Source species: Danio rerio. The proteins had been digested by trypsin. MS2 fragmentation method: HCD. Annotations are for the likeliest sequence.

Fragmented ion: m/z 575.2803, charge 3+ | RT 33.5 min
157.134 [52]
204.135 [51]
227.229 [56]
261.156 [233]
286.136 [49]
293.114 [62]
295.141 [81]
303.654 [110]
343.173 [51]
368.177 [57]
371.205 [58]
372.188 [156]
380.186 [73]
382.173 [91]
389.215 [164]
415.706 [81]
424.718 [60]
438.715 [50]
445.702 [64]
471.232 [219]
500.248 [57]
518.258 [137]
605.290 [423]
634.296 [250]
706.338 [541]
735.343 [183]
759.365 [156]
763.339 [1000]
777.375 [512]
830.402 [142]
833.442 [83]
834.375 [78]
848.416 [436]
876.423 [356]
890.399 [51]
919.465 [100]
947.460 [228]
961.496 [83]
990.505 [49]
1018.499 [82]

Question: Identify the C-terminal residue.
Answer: Lysine (K)

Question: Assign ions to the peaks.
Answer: 204.135 -> y2, 261.156 -> y3, 389.215 -> y4, 518.258 -> y5, 605.290 -> y6, 706.338 -> y7, 777.375 -> y8, 848.416 -> y9, 961.496 -> y10, 343.173 -> b3, 471.232 -> b4, 634.296 -> b5, 763.339 -> b6, 382.173 -> b6^2, 876.423 -> b7, 438.715 -> b7^2, 947.460 -> b8, 1018.499 -> b9, 371.205 -> y4-18, 372.188 -> y4-17, 500.248 -> y5-18, 759.365 -> y8-18, 380.186 -> y8-18^2, 830.402 -> y9-18, 415.706 -> y9-18^2, 735.343 -> a6, 919.465 -> a8, 990.505 -> a9, 293.114 -> internal-YE

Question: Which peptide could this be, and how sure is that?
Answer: GREQYELAATSEQGGK
Match confidence: 0.99
Other possibilities: none

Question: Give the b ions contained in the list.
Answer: b3, b4, b5, b6, b7, b8 and b9.

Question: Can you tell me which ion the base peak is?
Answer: The signal at m/z 763.339 corresponds to b6, namely the first 6 residues (GREQYE), charge 1+.

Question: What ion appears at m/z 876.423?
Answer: What appears at m/z 876.423 is b7, namely the first 7 residues (GREQYEL), charge 1+.